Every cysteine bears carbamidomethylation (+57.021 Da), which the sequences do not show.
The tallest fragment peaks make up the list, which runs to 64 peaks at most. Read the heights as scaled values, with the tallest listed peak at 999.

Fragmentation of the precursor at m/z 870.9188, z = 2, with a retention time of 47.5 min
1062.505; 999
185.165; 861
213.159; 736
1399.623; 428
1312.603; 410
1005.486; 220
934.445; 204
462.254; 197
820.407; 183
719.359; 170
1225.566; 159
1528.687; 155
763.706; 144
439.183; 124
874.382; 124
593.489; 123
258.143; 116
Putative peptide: VLESSYGANTEQSVEK
Conf.: high, 99%
Chemical formula: C73H117N19O30; Mass error: +1.0 ppm; Share of listed intensity explained: 90%; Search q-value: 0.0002; Observed mass: 1739.823 Da
Interpreted peaks:
- 1062.505: y10
- 185.165: a2
- 213.159: b2
- 1399.623: y13
- 1312.603: y12
- 1005.486: y9
- 934.445: y8
- 462.254: y4
- 820.407: y7
- 719.359: y6
- 1225.566: y11
- 1528.687: y14
- 258.143: y2-H2O

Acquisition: Digestion of the proteins employed trypsin. Measurements were performed with Q Exactive HF as the instrument.